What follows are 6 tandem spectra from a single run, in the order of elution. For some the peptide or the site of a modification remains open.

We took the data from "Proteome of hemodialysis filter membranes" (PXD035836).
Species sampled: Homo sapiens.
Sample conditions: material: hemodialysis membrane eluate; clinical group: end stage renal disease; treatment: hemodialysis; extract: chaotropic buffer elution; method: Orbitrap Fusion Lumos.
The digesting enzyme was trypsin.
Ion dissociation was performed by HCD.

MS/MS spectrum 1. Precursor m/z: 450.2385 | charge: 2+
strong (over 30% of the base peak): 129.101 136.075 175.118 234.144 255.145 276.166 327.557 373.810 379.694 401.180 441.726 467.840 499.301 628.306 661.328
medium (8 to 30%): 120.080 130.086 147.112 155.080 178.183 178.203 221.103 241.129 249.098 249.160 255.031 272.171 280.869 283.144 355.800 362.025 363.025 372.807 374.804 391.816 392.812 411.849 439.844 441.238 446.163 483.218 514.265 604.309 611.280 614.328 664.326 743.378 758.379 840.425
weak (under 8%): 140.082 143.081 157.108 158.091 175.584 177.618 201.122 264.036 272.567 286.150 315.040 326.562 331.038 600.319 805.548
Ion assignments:
  175.118 y1
  441.726 precursor-NH3(2+)
  628.306 b7
  255.145 y2-NH3
  272.171 y2
  441.238 precursor-H2O(2+)
  611.280 b7-NH3
  514.265 b6
  157.108 y1-H2O
  158.091 y1-NH3
Assignment: KEGAAGNPR
Confidence: outside chance
Next best: none found

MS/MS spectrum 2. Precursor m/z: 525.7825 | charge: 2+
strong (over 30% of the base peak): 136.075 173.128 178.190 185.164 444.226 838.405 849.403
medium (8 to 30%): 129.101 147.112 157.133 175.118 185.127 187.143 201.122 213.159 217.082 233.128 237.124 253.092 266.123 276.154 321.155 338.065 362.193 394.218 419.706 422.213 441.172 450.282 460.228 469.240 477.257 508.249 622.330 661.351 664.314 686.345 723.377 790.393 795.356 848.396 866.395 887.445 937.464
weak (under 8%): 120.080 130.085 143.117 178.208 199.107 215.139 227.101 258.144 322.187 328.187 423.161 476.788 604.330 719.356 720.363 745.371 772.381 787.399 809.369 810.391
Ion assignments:
  838.405 y7
  185.164 a2
  723.377 y6
  469.240 y8(2+)
  419.706 y7(2+)
  622.330 y5
  362.193 y6(2+)
  213.159 b2
  175.118 y1
  450.282 y3
  937.464 y8
  328.187 b3
  322.187 y2
  120.080 imm. F
Assignment: LVDTGDKFR
Confidence: probable
Next best: none found
Molecular formula: C46H75N13O15
Mass error: -0.1 ppm
Share of listed intensity explained: 32%
Bonds covered: 7 of 8

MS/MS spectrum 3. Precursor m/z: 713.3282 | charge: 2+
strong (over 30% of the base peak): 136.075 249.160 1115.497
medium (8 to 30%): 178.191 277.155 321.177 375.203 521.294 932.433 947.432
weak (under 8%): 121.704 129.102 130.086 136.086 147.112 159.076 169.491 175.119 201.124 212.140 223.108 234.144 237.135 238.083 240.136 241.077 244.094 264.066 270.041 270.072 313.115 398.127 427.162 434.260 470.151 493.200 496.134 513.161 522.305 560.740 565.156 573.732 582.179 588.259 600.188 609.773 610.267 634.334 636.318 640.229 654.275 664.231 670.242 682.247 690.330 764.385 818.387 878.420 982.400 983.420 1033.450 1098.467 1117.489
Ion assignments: -
Assignment: none found

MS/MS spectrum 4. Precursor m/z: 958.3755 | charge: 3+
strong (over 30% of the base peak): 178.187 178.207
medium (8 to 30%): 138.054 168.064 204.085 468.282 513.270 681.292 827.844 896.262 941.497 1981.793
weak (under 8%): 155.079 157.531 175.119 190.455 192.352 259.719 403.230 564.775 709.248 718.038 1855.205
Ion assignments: -
Assignment: not identified

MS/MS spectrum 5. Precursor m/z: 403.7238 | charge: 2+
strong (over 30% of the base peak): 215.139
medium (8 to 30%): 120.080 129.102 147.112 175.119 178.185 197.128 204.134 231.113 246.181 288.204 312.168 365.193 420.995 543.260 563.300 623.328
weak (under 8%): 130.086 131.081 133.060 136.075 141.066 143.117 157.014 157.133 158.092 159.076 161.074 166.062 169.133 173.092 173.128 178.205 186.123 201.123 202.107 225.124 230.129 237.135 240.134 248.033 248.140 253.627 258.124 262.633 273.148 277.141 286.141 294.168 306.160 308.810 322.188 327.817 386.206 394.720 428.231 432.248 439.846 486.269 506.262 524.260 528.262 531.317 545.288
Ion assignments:
  120.080 imm. F
  246.181 y2
  147.112 y1
  129.102 y1-H2O
  543.260 b5-H2O
  130.086 y1-NH3
  432.248 y4
  531.317 y5
  258.124 b2-H2O
  428.231 b4-H2O
  248.140 a2
  394.720 precursor-H2O(2+)
Assignment: QFVADVK
Confidence: favoured
Next best: none found

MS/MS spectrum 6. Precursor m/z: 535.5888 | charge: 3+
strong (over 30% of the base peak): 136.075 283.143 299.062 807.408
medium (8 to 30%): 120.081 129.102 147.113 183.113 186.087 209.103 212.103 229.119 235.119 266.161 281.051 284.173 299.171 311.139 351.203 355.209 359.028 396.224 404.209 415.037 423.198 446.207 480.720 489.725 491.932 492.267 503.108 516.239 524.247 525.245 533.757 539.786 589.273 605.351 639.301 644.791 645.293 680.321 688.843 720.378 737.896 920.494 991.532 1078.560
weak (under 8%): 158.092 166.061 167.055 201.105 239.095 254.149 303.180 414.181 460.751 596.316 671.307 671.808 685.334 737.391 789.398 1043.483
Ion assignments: -
Assignment: none found